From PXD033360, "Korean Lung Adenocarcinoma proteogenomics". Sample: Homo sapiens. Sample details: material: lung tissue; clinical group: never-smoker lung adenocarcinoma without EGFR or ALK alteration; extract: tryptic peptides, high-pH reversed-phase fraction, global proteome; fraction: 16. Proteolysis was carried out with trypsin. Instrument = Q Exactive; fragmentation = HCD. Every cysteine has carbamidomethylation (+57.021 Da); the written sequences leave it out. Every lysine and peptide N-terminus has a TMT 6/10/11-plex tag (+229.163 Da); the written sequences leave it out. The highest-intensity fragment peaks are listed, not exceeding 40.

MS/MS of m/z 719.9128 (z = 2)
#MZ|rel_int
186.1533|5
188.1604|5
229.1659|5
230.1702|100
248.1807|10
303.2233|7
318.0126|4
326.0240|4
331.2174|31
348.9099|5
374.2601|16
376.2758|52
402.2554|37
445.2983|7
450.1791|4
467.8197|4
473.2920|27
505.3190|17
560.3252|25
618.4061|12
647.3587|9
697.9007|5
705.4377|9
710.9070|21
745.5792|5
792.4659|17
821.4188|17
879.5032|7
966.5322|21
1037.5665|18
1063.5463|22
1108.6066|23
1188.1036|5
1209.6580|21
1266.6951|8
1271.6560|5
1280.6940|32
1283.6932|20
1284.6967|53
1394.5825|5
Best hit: TAASSSSLEK - 99%
Theoretical neutral mass: 1437.8081 Da | Precursor mass error: +2.1 ppm | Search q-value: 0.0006 | Neutral mass: 1437.811 Da | Peptide ends: one end was not made by the enzyme | Order taken from the database: none
Peak assignments:
ion	m/z
intact tag	230.1702
a1	303.2233
b1	331.2174
a2	374.2601
y1	376.2758
b2	402.2554
a3	445.2983
b3	473.2920
y2	505.3190
b4	560.3252
y3	618.4061
b5	647.3587
y4	705.4377
parent-H2O++	710.9070
y5	792.4659
b7	821.4188
y6	879.5032
y7	966.5322
y8	1037.5665
b9	1063.5463
y9	1108.6066